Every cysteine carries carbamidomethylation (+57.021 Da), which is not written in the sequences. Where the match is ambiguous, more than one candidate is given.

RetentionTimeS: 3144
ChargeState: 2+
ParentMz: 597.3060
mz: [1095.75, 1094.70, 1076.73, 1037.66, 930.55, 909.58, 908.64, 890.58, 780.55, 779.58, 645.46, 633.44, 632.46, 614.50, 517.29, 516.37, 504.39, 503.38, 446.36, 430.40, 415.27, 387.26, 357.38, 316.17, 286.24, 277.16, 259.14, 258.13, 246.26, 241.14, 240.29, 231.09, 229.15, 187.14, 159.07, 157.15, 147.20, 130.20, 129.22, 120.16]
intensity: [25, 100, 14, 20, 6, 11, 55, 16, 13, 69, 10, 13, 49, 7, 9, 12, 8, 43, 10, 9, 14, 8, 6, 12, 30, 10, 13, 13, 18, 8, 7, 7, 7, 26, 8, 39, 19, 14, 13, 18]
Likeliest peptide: VGEEFEGTVVK, probability 99%
Calculated monoisotopic mass: 1192.5976 Da; Mass error: -0.1 ppm; Intensity explained: 81%; Bond coverage: 9 of 10; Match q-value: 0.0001; Source protein: Polyribonucleotide nucleotidyltransferase (pnp, Q9RSR1); Protein's organism: Deinococcus radiodurans; Measured neutral mass: 1192.597 Da; Residues whose order the peaks leave open: T8-V9
Interpreted peaks:
1094.70: y10
779.58: y7
908.64: y8
632.46: y6
503.38: y5
157.15: b2
286.24: b3
1095.75: y10 iso1
1037.66: y9
147.20: y1
246.26: y2
120.16: immonium F
890.58: y8-H2O
130.20: y1-NH3
415.27: b4
633.44: y6 iso1
780.55: y7 iso1
129.22: a2 or y1-H2O
258.13: a3
909.58: y8 iso1
446.36: y4
504.39: y5 iso1
387.26: a4
229.15: y2-NH3
614.50: y6-H2O
930.55: b9-H2O

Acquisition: Protein digestion was performed with trypsin. Fragmented using HCD. Expect fragment mass errors of up to 0.5 m/z.